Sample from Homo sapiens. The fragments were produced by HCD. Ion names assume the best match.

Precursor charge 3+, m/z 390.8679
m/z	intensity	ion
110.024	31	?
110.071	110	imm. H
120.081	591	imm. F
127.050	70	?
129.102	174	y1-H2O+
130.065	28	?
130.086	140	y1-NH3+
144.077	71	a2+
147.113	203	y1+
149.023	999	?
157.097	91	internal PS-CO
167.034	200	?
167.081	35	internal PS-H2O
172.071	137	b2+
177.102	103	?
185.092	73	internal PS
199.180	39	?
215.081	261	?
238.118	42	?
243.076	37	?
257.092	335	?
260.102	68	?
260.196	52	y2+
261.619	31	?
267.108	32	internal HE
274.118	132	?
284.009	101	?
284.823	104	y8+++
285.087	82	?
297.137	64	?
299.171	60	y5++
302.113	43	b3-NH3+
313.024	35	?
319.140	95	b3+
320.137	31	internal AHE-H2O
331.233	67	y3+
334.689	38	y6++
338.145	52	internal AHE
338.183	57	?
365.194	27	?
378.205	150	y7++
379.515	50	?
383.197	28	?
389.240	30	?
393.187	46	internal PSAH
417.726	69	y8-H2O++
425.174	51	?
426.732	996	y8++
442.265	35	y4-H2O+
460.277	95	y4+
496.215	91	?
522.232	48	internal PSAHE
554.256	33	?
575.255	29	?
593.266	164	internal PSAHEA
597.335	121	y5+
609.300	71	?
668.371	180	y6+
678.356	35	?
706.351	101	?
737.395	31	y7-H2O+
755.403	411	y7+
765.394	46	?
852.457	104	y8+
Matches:
1. NGFPSAHEALK (prob. 99%)
Modified residues: none; Calculated monoisotopic mass: 1169.5829 Da; Protein match: Proline and serine-rich protein 2 (PROSER2, Q86WR7); Stretches of unproven order: N1-G2